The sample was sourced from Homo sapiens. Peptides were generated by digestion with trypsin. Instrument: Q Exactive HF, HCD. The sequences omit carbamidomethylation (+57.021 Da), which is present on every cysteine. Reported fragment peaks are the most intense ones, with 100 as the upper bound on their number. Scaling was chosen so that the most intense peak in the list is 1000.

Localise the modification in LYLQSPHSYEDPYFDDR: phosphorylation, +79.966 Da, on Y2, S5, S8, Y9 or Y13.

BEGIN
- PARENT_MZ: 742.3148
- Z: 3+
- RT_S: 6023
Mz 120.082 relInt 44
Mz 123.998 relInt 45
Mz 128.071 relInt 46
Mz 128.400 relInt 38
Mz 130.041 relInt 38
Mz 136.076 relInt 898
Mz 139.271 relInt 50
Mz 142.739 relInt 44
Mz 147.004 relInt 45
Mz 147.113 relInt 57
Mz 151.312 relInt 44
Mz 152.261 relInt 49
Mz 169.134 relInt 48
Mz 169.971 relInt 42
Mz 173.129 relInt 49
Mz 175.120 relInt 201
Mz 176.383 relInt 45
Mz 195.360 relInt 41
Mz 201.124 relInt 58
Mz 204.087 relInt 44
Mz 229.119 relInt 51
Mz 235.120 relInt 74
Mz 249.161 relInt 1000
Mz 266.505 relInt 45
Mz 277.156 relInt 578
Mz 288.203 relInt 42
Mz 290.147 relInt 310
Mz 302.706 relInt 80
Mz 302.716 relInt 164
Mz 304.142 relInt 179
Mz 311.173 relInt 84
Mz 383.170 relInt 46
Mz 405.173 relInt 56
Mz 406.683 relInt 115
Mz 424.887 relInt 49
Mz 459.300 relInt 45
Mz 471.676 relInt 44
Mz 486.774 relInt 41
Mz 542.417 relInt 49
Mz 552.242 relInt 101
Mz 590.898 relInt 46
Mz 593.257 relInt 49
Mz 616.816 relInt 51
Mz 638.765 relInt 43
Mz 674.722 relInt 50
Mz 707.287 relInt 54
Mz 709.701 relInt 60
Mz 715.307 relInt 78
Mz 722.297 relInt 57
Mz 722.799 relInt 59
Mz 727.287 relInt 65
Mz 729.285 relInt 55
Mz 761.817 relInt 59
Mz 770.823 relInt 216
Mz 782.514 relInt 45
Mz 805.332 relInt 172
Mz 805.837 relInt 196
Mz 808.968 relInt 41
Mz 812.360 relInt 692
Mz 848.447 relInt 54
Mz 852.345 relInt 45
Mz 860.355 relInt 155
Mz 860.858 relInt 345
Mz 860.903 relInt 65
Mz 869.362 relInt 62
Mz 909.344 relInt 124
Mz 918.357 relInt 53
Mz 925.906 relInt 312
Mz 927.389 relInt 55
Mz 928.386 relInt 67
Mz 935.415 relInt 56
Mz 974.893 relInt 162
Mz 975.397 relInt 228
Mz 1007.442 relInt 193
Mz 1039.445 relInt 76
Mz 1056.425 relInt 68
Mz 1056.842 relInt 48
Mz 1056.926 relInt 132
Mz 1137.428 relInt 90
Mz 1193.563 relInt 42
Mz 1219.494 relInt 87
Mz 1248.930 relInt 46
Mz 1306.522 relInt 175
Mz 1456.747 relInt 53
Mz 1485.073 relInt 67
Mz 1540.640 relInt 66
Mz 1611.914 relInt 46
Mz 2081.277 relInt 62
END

Placement on S5 fits b2 at 277.156, y14^2 at 918.357 and y15^2 at 974.893; placement on Y2 does not. Modification at S5 explains y12^2 at 770.823, y10 at 1306.522 and y12 at 1540.640; modification at S8 does not. The evidence from y12^2 at 770.823, y9 at 1219.494 and y10 at 1306.522 fits S5 and not Y9. The peptide is LYLQS(ph)PHSYEDPYFDDR, with the modification on S5.

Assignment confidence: very strong, 99%
Labelled peaks: F immonium at 120.082, Y immonium at 136.076, y1 at 175.120, PH internal at 235.120, a2 at 249.161, b2 at 277.156, y2 at 290.147, y3 at 405.173, y6^2 at 406.683, y4 at 552.242, b11^2 at 707.287, y5 at 715.307, y11^2 at 722.297, y11^2 13C at 722.799, PHSYED internal at 729.285, y12-18^2 at 761.817, y12^2 at 770.823, y13-98^2 at 805.332, y13-98^2 13C at 805.837, y6 at 812.360, y14-98^2 at 869.362, y14-18^2 at 909.344, y14^2 at 918.357, y15-98^2 at 925.906, y7 at 927.389, y15^2 at 974.893, y15^2 13C at 975.397, y16-98^2 at 1007.442, y8 at 1056.425, y9 at 1219.494, y10 at 1306.522, y12 at 1540.640